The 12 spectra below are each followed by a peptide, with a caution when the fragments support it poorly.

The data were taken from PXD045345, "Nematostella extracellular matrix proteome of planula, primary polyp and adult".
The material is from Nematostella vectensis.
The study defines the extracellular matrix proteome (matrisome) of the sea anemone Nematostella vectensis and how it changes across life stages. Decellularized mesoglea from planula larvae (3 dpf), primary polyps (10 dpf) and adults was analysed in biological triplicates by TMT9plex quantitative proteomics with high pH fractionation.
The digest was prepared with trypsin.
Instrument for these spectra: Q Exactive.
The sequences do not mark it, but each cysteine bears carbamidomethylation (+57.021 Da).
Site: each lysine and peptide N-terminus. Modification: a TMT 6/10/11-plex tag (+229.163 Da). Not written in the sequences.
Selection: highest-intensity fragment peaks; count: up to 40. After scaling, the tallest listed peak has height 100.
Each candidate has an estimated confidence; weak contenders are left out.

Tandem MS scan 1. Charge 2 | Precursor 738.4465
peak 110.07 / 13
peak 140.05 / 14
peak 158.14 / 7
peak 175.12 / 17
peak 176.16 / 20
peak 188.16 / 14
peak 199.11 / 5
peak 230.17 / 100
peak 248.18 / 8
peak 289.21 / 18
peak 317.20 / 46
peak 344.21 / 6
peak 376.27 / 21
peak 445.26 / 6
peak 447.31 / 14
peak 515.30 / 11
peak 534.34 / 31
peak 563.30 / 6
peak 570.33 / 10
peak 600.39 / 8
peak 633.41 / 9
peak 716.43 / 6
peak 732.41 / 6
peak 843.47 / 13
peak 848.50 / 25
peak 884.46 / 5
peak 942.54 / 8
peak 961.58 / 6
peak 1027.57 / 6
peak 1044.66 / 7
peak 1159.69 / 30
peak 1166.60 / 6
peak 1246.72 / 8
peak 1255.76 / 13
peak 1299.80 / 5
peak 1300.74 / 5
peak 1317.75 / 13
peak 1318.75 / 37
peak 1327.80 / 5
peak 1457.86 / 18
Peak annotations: 376.27 [y1] | 447.31 [y2] | 534.34 [y3] | 633.41 [y4] | 848.50 [y6] | 961.58 [y7] | 1159.69 [y9] | 317.20 [b1] | 515.30 [b3] | 843.47 [b6] | 942.54 [b7] | 289.21 [a1] | 230.17 [tag ion]
Best candidate: SPTITNVSAK [confident]
Theoretical neutral mass: 1474.8761 Da | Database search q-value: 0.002 | Species: Nematostella vectensis | Precursor neutral mass: 1474.878 Da

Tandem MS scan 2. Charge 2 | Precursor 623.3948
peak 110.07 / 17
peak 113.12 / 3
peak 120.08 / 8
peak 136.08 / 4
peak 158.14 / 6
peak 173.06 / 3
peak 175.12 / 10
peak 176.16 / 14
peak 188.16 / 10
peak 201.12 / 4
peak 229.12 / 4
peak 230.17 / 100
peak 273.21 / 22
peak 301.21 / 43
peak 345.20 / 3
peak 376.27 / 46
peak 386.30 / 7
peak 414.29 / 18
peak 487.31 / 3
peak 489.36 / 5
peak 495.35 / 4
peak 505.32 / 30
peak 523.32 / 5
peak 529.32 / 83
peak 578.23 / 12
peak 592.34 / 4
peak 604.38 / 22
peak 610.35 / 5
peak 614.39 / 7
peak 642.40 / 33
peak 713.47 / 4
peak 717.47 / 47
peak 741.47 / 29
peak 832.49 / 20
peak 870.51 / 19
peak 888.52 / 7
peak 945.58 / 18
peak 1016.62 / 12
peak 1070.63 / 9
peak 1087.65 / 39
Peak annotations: 376.27 [y1] | 505.32 [y2] | 604.38 [y3] | 717.47 [y4] | 832.49 [y5] | 945.58 [y6] | 301.21 [b1] | 414.29 [b2] | 529.32 [b3] | 642.40 [b4] | 741.47 [b5] | 870.51 [b6] | 487.31 [y2-H2O] | 273.21 [a1] | 386.30 [a2] | 713.47 [a5] | 614.39 [prec-H2O^2+] | 201.12 [int(LD-CO)] | 229.12 [int(LD)] | 230.17 [tag ion]
Best candidate: ALDLVEK [fairly confident]
Theoretical neutral mass: 1244.7746 Da | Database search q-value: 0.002 | Species: Nematostella vectensis | Precursor neutral mass: 1244.775 Da

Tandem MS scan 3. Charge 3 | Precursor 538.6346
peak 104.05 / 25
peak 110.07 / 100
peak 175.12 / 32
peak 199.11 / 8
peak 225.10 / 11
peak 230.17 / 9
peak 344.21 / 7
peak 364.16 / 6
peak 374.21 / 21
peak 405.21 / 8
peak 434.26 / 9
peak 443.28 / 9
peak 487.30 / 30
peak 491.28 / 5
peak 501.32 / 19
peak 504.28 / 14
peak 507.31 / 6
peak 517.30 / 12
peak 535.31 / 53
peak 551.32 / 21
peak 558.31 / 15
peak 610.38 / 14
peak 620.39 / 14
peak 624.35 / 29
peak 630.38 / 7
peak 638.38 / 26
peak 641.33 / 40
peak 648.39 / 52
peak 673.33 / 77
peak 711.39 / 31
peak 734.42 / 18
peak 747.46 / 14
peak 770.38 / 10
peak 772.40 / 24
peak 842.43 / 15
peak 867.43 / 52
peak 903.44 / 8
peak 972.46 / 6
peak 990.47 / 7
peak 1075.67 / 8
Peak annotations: 175.12 [y1] | 405.21 [y3] | 504.28 [y4] | 641.33 [y5] | 770.38 [y6] | 867.43 [y7] | 434.26 [b2] | 535.31 [b3] | 648.39 [b4] | 747.46 [b5] | 517.30 [b3-H2O] | 630.38 [b4-H2O] | 711.39 [b11-H2O^2+] | 507.31 [a3] | 620.39 [a4] | 364.16 [int(PEH)] | 110.07 [imm. H] | 230.17 [tag ion]
Best candidate: GFTLVPEHVETR [confident]
Theoretical neutral mass: 1612.8776 Da | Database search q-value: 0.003 | Species: Nematostella vectensis | Precursor neutral mass: 1612.882 Da

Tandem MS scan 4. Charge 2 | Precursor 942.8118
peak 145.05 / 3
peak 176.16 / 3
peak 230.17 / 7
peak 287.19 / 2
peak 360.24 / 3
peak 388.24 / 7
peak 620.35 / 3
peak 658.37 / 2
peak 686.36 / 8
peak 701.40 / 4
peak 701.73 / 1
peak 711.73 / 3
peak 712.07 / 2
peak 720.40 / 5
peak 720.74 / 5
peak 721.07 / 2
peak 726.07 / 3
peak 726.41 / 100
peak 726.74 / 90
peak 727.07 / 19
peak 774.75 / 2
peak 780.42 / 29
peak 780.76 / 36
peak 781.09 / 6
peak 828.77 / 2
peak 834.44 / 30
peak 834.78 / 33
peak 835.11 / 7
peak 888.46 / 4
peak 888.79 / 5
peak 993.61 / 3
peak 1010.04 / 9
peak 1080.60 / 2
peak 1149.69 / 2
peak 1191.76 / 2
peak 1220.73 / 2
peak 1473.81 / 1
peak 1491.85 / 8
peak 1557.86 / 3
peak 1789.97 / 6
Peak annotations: no assignments
Best candidate: no reliable match
Precursor neutral mass: 1883.609 Da

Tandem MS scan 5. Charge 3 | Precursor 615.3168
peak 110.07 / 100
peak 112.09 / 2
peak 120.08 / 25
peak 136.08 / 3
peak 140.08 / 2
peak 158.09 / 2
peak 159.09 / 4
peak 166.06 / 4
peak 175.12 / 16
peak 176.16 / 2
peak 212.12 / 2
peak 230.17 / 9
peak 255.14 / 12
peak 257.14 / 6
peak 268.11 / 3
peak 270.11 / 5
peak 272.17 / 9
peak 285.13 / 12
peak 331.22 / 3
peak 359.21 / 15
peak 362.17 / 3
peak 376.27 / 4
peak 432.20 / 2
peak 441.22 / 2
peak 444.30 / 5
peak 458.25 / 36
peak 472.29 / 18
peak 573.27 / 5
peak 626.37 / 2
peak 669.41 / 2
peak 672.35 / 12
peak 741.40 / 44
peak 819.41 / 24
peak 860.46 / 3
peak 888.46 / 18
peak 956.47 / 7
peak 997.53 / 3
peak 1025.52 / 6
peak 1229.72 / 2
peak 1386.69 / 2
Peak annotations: 175.12 [y1] | 272.17 [y2] | 458.25 [y3] | 573.27 [y4] | 672.35 [y5] | 819.41 [y6] | 956.47 [y7] | 359.21 [b1] | 472.29 [b2] | 626.37 [b4] | 741.40 [b5] | 888.46 [b6] | 1025.52 [b7] | 1386.69 [b10] | 158.09 [y1-NH3] | 255.14 [y2-NH3] | 441.22 [y3-NH3] | 331.22 [a1] | 444.30 [a2] | 860.46 [a6] | 997.53 [a7] | 257.14 [int(FH-CO)] | 270.11 [int(PGD)] | 285.13 [int(FH)] | 362.17 [int(FVD)] | 432.20 [int(FHF)] | 110.07 [imm. H] | 112.09 [imm. R-NH3] | 120.08 [imm. F] | 159.09 [imm. W] | 230.17 [tag ion]
Best candidate: ELPGDFHFVDWPR [confident]
Theoretical neutral mass: 1842.9256 Da | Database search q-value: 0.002 | Precursor neutral mass: 1842.929 Da

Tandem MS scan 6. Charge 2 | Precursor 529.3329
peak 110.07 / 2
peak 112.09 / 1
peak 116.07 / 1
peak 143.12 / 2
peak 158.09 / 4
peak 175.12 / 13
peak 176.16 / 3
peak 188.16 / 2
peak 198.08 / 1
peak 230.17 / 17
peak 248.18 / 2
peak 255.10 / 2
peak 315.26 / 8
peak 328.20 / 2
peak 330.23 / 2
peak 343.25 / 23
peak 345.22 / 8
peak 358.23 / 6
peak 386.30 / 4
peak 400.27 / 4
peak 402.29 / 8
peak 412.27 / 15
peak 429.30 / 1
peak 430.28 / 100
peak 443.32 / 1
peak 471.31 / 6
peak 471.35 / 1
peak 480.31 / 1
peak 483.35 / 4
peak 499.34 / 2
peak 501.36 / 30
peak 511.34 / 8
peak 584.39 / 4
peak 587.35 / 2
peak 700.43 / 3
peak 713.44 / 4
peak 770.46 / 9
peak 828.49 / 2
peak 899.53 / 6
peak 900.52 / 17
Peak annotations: 175.12 [y1] | 345.22 [y3] | 587.35 [y5] | 700.43 [y6] | 358.23 [b1] | 471.31 [b2] | 584.39 [b3] | 713.44 [b4] | 770.46 [b5] | 158.09 [y1-NH3] | 328.20 [y3-NH3] | 330.23 [a1] | 443.32 [a2] | 112.09 [imm. R-NH3] | 230.17 [tag ion]
Best candidate: QILEGIR [fairly confident]
Theoretical neutral mass: 1056.6494 Da | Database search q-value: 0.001 | Species: Nematostella vectensis | Precursor neutral mass: 1056.651 Da

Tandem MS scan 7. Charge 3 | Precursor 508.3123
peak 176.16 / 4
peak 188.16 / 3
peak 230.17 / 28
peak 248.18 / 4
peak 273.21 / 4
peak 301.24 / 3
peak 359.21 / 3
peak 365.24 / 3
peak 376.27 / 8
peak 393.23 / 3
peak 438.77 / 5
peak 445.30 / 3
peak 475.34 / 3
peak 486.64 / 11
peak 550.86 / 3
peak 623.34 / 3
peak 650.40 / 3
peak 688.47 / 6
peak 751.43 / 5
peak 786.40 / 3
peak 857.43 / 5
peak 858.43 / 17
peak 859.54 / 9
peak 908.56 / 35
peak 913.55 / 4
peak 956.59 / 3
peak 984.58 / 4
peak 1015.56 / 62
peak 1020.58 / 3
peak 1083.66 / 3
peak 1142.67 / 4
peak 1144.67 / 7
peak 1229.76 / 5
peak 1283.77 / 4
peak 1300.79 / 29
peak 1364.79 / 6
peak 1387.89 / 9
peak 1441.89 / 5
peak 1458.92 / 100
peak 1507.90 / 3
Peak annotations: 376.27 [y1] | 475.34 [y2] | 359.21 [b1] | 913.55 [b4-CH4SO] | 984.58 [b5-CH4SO] | 1083.66 [b6-CH4SO] | 688.47 [a2] | 230.17 [tag ion]
Best candidate: EKM(ox)NAVK [tentative]
Precursor neutral mass: 1521.915 Da

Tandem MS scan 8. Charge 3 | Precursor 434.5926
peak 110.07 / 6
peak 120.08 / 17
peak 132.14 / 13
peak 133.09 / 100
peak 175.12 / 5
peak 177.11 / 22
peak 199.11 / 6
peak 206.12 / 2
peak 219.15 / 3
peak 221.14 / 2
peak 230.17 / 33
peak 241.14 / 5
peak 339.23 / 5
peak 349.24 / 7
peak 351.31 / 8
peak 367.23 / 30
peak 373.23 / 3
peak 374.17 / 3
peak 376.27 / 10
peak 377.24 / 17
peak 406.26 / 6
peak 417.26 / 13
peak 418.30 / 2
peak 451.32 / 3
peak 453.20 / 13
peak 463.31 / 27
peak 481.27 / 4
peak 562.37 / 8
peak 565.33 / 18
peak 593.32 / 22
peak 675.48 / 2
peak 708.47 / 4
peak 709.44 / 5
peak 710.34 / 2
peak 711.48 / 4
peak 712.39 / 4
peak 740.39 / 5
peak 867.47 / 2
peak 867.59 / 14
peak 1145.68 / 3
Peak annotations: 376.27 [y1] | 463.31 [y2] | 562.37 [y3] | 709.44 [y4] | 367.23 [b1] | 593.32 [b3] | 740.39 [b4] | 339.23 [a1] | 565.33 [a3] | 712.39 [a4] | 374.17 [int(PEF)] | 110.07 [imm. H] | 120.08 [imm. F] | 230.17 [tag ion]
Best candidate: HPEFVSK [fairly confident]
Theoretical neutral mass: 1300.7545 Da | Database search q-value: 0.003 | Species: Nematostella vectensis | Precursor neutral mass: 1300.756 Da

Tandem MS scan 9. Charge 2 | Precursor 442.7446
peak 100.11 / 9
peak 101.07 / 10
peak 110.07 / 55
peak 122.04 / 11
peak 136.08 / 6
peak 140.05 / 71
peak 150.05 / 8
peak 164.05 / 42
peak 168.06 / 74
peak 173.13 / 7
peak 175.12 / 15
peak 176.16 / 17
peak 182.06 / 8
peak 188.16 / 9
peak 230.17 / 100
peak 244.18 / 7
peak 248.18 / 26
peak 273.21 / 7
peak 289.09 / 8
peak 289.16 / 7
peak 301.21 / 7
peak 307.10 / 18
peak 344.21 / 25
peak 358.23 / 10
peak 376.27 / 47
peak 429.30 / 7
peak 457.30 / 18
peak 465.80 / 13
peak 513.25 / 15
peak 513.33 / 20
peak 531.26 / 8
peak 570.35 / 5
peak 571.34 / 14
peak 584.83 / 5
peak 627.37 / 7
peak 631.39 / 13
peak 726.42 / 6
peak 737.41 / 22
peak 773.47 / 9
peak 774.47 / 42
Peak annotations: no assignments
Best candidate: unidentified
Precursor neutral mass: 883.475 Da

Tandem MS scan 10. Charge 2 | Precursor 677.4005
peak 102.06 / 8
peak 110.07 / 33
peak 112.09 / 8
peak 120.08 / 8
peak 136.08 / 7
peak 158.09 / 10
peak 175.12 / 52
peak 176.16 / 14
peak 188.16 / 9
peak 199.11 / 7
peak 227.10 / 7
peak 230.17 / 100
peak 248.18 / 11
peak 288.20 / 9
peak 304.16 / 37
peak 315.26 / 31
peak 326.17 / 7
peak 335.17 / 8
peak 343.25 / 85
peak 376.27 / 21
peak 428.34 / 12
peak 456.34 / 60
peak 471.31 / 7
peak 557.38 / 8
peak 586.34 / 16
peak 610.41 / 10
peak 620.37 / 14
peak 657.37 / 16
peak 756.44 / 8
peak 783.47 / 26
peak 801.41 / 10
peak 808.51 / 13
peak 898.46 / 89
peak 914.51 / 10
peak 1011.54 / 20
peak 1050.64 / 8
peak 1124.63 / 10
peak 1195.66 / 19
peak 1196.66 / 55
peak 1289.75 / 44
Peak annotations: 175.12 [y1] | 304.16 [y2] | 801.41 [y7] | 898.46 [y8] | 1011.54 [y9] | 343.25 [b1] | 456.34 [b2] | 610.41 [b4] | 808.51 [b6] | 1050.64 [b8] | 158.09 [y1-NH3] | 315.26 [a1] | 428.34 [a2] | 199.11 [int(PT)] | 102.06 [imm. E] | 112.09 [imm. R-NH3] | 230.17 [tag ion]
Best candidate: LLPGPTIEER [confident]
Theoretical neutral mass: 1352.7867 Da | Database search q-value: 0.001 | Precursor neutral mass: 1352.786 Da

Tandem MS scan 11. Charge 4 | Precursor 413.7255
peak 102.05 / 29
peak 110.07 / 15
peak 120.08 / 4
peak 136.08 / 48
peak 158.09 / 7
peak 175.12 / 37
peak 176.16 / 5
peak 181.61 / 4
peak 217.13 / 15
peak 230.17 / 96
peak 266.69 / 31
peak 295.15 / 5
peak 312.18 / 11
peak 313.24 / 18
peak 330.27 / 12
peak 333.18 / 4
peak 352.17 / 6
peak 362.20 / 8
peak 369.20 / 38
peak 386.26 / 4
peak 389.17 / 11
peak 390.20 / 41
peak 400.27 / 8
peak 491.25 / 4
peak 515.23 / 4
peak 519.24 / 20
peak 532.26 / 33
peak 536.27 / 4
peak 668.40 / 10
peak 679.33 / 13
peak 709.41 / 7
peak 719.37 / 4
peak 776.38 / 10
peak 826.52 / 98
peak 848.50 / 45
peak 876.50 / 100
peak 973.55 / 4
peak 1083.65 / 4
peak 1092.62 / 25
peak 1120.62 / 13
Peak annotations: 175.12 [y1] | 312.18 [y2] | 369.20 [y3] | 532.26 [y4] | 679.33 [y5] | 776.38 [y6] | 390.20 [b1] | 519.24 [b2] | 876.50 [b3] | 973.55 [b4] | 1120.62 [b5] | 158.09 [y1-NH3] | 295.15 [y2-NH3] | 352.17 [y3-NH3] | 515.23 [y4-NH3] | 362.20 [a1] | 491.25 [a2] | 848.50 [a3] | 1092.62 [a5] | 102.05 [imm. E] | 110.07 [imm. H] | 120.08 [imm. F] | 136.08 [imm. Y] | 230.17 [tag ion]
Best candidate: CEKPFYGHR [confident]
Theoretical neutral mass: 1650.8706 Da | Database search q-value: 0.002 | Species: Nematostella vectensis | Precursor neutral mass: 1650.873 Da

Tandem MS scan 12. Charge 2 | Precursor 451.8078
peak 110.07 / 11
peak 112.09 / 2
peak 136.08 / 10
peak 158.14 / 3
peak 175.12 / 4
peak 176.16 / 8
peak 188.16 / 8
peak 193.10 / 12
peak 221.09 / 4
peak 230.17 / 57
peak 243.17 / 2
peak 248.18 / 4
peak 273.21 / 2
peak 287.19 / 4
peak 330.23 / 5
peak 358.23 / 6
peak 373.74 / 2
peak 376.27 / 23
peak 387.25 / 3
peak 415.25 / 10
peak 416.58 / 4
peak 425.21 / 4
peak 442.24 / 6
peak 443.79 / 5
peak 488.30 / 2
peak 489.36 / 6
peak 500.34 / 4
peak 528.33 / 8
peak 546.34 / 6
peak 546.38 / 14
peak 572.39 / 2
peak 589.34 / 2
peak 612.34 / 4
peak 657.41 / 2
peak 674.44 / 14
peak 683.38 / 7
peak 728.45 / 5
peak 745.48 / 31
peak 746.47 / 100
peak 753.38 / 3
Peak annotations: no assignments
Best candidate: unidentified
Precursor neutral mass: 901.601 Da